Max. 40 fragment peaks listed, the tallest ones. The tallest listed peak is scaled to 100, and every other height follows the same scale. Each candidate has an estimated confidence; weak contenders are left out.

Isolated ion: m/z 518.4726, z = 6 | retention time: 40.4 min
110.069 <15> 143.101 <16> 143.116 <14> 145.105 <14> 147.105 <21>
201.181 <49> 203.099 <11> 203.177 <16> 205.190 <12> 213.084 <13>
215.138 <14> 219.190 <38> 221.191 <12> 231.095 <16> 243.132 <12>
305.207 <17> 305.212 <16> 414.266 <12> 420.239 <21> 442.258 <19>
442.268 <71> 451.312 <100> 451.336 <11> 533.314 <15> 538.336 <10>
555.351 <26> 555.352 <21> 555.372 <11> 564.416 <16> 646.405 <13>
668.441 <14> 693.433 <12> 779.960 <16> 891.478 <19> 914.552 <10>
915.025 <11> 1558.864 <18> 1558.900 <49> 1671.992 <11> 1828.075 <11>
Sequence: (+304.21)-HLILK(+304.21)DDDIVGILETEEIK(+304.21)
How sure: 90%
Next best: none close
Chemical formula: C119[13C]21H237N32[15N]3O42; Error: -5.8 ppm; Cleavages seen: 8 of 18; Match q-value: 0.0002
Peak identities:
110.069 <15> [Imm-H] 143.101 <16> [?] 143.116 <14> [?] 145.105 <14> [?] 147.105 <21> [?]
201.181 <49> [?] 203.099 <11> [?] 203.177 <16> [?] 205.190 <12> [?] 213.084 <13> [?]
215.138 <14> [int. LE-CO] 219.190 <38> [?] 221.191 <12> [?] 231.095 <16> [int. ET] 243.132 <12> [int. LE]
305.207 <17> [?] 305.212 <16> [tag ion] 414.266 <12> [?] 420.239 <21> [?] 442.258 <19> [?]
442.268 <71> [b1] 451.312 <100> [y1] 451.336 <11> [?] 533.314 <15> [?] 538.336 <10> [?]
555.351 <26> [?] 555.352 <21> [b2] 555.372 <11> [?] 564.416 <16> [?] 646.405 <13> [?]
668.441 <14> [b3] 693.433 <12> [y3] 779.960 <16> [b8++] 891.478 <19> [?] 914.552 <10> [b11++]
915.025 <11> [?] 1558.864 <18> [?] 1558.900 <49> [b8] 1671.992 <11> [b9] 1828.075 <11> [b11]

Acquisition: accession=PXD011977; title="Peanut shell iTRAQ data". The biological material was derived from Arachis hypogaea. Conditions of this sample: run type: fraction series; material: shell; extract: high-pH reversed-phase peptide fraction; itraq channels: mixed treatment conditions. Protease used: trypsin. The instrument used was TripleTOF 5600.